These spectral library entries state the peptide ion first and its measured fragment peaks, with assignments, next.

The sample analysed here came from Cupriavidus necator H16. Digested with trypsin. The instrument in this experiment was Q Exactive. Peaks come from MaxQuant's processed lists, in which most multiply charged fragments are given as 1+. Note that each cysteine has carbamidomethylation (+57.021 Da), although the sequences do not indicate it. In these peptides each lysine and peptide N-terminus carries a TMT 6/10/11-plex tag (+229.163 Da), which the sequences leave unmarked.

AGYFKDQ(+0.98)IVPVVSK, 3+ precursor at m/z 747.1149
102.06 <19>
110.07 <10>
120.08 <48> "F immonium"
136.08 <16> "Y immonium"
169.13 <13> "int VP-CO"
173.15 <12>
197.13 <16> "int VP"
199.07 <22>
201.09 <9>
230.17 <86> "tag ion"
301.21 <15> "b1"
305.18 <15>
328.12 <14>
358.23 <12> "b2"
376.28 <45> "y1"
429.27 <17>
463.31 <25> "y2"
528.34 <21>
562.38 <22> "y3"
657.38 <89>
758.50 <70> "y5"
761.42 <12>
770.46 <62>
841.50 <46>
970.55 <26>
1140.65 <50> "b6"
1203.78 <15>
1241.70 <13> "a7"
1269.69 <91> "b7"
1332.70 <12>
1354.78 <24> "a8"
1382.78 <69> "b8"
1453.85 <13> "a9"
1475.88 <15>
1481.84 <53> "b9"
1504.94 <13>
1618.98 <13>
1748.03 <11>
2084.21 <42>
2239.33 <100> "prec"
How sure: almost certain

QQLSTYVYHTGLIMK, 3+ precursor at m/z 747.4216
102.06 <9>
110.07 <88> "H immonium"
120.08 <25>
136.08 <78> "Y immonium"
143.12 <9>
159.09 <13>
169.10 <9>
173.15 <12>
175.12 <37>
186.15 <9>
230.17 <100> "tag ion"
239.12 <8> "int HT"
301.13 <13> "int YH"
306.29 <9>
315.26 <15>
343.26 <17>
376.28 <64> "y1"
402.22 <8>
486.29 <14> "b2"
507.32 <36> "y2"
599.37 <10> "b3"
620.40 <23> "y3"
686.41 <10> "b4"
769.44 <21> "b5-H2O"
787.45 <26> "b5"
790.51 <31> "y5"
891.56 <34> "y6"
922.52 <9>
932.51 <17> "b6-H2O"
951.52 <19>
1010.61 <15> "y7-H2O"
1028.61 <16> "y7"
1049.59 <40> "b7"
1144.66 <10>
1212.65 <26> "b8"
1493.74 <17>
1493.87 <73>
1899.02 <37>
2223.26 <11>
2241.26 <16>
How sure: almost certain